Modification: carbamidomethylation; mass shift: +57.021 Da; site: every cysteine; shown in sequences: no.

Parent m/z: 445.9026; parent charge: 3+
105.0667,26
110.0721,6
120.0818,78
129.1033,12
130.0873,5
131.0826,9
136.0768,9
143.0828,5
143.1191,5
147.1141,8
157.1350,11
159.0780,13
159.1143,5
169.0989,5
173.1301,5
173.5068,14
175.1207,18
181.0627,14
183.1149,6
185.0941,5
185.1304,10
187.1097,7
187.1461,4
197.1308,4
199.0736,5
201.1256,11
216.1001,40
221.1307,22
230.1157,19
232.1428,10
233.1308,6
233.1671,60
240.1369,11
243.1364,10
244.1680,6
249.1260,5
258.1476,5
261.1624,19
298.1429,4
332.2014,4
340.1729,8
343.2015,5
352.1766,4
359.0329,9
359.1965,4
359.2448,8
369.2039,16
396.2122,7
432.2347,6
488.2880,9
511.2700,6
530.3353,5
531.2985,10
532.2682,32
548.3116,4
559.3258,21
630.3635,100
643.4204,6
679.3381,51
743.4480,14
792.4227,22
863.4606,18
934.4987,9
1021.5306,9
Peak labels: y1 +R = 175.1207, y2 +G = 232.1428, y3 +H = 369.2039, y4 +Y = 532.2682, y5 +F = 679.3381, y5 2+ = 340.1729, y6 +L = 792.4227, y7 +A = 863.4606, y7 2+ = 432.2347, y8 +A = 934.4987, y9 +S = 1021.5306, y9 2+ = 511.2700, b2 +SQ = 216.1001, y3-NH3 = 352.1766, b2-NH3 = 199.0736, b3-NH3 = 298.1429, int. SAA = 230.1157, int. VSA-H2O = 240.1369, int. VSA = 258.1476, int. ALF = 332.2014, int. SAAL = 343.2015, imm. H = 110.0721, imm. F = 120.0818, imm. Y = 136.0768
Match: SQVSAALFYHGR - confident, 99%
PTMs: none | Calculated mass: 1334.6731 Da | Precursor mass error: +9.6 ppm | Backbone bonds with an ion: 10 of 11 | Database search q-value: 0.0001 | Organism: Saccharomyces cerevisiae | Neutral mass: 1334.686 Da | Residues whose order the peaks leave open: S1-Q2

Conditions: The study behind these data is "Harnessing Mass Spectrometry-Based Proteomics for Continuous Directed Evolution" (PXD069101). The biological source of the sample is Saccharomyces cerevisiae. The sample: method: nano C18 LC, Orbitrap Fusion DDA, label-free. Proteolysis was carried out with trypsin. The fragmentation method was HCD.